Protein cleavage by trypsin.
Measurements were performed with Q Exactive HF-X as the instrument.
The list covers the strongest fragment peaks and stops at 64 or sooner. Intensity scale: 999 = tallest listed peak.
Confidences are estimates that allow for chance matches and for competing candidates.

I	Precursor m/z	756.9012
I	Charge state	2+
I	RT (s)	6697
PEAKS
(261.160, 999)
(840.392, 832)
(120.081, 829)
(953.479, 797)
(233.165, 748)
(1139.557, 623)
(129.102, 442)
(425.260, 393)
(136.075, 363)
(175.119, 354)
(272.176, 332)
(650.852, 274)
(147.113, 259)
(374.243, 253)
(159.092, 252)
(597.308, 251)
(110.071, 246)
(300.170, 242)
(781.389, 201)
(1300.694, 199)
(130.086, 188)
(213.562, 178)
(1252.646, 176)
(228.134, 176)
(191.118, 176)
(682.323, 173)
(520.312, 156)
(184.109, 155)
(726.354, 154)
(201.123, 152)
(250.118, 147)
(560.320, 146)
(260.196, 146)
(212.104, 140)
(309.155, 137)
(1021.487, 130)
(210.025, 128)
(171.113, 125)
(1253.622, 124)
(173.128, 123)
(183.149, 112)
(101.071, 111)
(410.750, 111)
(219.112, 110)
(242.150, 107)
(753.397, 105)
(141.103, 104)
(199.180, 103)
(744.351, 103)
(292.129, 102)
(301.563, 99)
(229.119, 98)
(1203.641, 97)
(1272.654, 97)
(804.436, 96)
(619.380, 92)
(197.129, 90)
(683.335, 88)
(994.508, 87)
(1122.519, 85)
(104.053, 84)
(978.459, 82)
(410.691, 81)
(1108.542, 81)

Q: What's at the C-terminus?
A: The residue is arginine (R).

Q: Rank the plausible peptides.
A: FLLWINEGDHLR [confident]

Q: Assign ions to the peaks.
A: b2 = 261.16; y7 = 840.39; imm. F = 120.08; y8 = 953.48; a2 = 233.17; y9 = 1139.56; y3 = 425.26; y1 = 175.12; int. LW-28 = 272.18; b3 = 374.24; imm. W = 159.09; y5 = 597.31; imm. H = 110.07; int. LW = 300.17; y10 = 1252.65; int. IN = 228.13; y6 = 726.35; b4 = 560.32; y9-17 = 1122.52

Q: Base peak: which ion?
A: Identity of m/z 261.160: b2 - the first 2 residues (FL), charge 1+.

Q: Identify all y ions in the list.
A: y1, y3, y5, y6, y7, y8, y9 and y10.